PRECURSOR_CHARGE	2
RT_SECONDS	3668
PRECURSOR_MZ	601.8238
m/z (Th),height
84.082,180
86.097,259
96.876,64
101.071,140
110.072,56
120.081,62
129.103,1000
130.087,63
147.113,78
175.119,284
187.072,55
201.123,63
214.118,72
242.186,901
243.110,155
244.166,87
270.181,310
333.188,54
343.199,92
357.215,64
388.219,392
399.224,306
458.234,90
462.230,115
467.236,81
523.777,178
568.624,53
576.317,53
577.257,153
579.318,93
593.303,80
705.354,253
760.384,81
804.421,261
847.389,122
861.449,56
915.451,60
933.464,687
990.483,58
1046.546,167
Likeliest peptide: (+57.02)-VLEVKDEASR
Assignment confidence: 80%
Observed mass: 1201.633 Da
What each peak is: y1 175.119; y3 333.188; y4 462.230; y5 577.257; y6 705.354; y7 804.421; y8 933.464; y8(2+) 467.236; y9 1046.546; y9(2+) 523.777; b2 270.181; b3 399.224; y8-H2O 915.451; y8-H2O(2+) 458.234; a1 129.103; a2 242.186; parent-NH3(2+) 593.303; internal-VKD 343.199; internal-EVK 357.215; imm. K-NH3 84.082; imm. L/I 86.097

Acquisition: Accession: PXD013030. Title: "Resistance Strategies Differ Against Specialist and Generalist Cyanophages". Recorded for this sample: organism: Synechococcus; treatment: cyanophage infection. Proteins were digested with trypsin. MS2 spectra: HCD, acquired on Q Exactive.